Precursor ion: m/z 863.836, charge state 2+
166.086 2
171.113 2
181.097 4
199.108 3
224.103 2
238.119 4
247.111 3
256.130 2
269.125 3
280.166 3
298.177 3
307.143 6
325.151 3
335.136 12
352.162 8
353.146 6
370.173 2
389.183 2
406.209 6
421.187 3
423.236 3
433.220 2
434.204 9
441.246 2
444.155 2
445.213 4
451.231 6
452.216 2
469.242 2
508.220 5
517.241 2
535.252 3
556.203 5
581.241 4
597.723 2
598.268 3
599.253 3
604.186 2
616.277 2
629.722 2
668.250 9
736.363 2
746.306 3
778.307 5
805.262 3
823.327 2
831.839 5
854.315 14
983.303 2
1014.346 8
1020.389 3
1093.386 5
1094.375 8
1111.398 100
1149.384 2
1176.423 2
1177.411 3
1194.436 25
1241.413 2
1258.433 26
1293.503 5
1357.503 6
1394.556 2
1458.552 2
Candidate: NGPTVM(ox)PC(cam)GEC(cam)SNC(cam)K
Confidence: 99%
Mods: oxidation on M6, carbamidomethylation on C8, carbamidomethylation on C11 and carbamidomethylation on C14
Formula: C65H107N21O26S4
Share of listed intensity explained: 82%
Bond coverage: 11 of 14
Fragment matches: 171.113 -> internal PT-CO | 181.097 -> internal PT-H2O | 199.108 -> internal PT | 238.119 -> internal GPT-H2O | 247.111 -> internal VM(ox) | 256.130 -> internal GPT | 269.125 -> b3 | 280.166 -> internal PTV-H2O | 298.177 -> internal PTV | 307.143 -> y2 | 352.162 -> b4-H2O | 353.146 -> b4-NH3 | 370.173 -> b4 | 421.187 -> y3 | 441.246 -> a5 | 444.155 -> internal PC(cam)GE | 445.213 -> internal PTVM(ox) | 451.231 -> b5-H2O | 452.216 -> b5-NH3 | 469.242 -> b5 | 508.220 -> y4 | 556.203 -> y9²⁺ | 597.723 -> y10-CH4SO²⁺ | 598.268 -> b6-H2O | 599.253 -> b6-NH3 | 604.186 -> internal PC(cam)GEC(cam) | 616.277 -> b6 | 629.722 -> y10²⁺ | 668.250 -> y5 | 746.306 -> y13-CH4SO²⁺ | 778.307 -> y13²⁺ | 831.839 -> precursor-CH4SO²⁺ | 854.315 -> y7 | 1014.346 -> y8 | 1093.386 -> y9-H2O | 1094.375 -> y9-NH3 | 1111.398 -> y9 | 1194.436 -> y10-CH4SO | 1241.413 -> y10-NH3 | 1258.433 -> y10 | 1293.503 -> y11-CH4SO | 1357.503 -> y11 | 1394.556 -> y12-CH4SO | 1458.552 -> y12

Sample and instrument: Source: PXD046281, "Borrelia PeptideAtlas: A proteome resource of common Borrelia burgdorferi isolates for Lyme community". Sampled organism(s): Borreliella burgdorferi. Experimental condition: run type: fraction series; strain: B31-5A4; extract: total proteome, high pH reversed-phase fractionation; fraction: fraction 10.